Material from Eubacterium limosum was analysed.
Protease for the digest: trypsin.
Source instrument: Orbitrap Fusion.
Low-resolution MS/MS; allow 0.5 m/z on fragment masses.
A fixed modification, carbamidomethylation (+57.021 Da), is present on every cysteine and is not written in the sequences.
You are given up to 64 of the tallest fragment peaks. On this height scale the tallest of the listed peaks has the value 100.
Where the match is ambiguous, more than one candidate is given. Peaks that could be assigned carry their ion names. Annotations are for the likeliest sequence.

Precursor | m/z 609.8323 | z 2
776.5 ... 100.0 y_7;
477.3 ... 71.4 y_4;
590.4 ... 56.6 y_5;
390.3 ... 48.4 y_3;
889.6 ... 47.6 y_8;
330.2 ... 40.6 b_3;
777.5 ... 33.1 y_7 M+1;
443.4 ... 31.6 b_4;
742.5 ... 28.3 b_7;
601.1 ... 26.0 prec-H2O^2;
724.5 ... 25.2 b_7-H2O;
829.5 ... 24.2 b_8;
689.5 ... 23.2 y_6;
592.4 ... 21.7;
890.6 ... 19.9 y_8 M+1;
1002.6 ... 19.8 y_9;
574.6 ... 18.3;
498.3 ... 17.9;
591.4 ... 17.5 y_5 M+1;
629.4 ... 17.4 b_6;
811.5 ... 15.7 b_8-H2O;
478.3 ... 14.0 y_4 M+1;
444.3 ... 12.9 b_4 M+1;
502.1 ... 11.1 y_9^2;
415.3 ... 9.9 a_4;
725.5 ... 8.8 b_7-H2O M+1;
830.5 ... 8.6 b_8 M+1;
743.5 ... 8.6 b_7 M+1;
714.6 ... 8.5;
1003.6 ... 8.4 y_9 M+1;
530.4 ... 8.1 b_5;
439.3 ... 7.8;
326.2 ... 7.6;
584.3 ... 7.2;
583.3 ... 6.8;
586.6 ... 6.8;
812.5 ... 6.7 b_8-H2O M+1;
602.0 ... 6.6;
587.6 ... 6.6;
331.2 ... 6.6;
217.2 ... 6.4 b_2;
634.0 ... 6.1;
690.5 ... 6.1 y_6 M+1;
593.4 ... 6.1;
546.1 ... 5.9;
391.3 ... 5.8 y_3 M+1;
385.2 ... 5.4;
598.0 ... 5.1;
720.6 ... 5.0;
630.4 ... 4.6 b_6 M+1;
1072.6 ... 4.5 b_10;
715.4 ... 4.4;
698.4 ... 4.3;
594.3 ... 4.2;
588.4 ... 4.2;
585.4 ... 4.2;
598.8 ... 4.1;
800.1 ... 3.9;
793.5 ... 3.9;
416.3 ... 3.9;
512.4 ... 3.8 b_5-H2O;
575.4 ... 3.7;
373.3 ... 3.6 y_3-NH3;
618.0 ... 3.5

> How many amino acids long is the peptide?
Residue count: 11.

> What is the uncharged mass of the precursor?
Applying (m/z − 1.00728) × 2 yields 1217.650 Da.

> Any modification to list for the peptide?
No, none.

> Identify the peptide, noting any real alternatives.
TDIISVLSNEK
Assignment confidence: 99%
Not ruled out: n/a

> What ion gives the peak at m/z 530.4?
m/z 530.4 represents b_5, namely the first 5 residues (TDIIS), charge 1+.

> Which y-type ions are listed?
y3, y4, y5, y6, y7, y8 and y9.

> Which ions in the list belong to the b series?
b2, b3, b4, b5, b6, b7, b8 and b10.

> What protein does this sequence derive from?
Nucleoside hydrolase (B2M23_17740, A0AAC9QX41), residues 313 to 323 (shared; other genes: 1).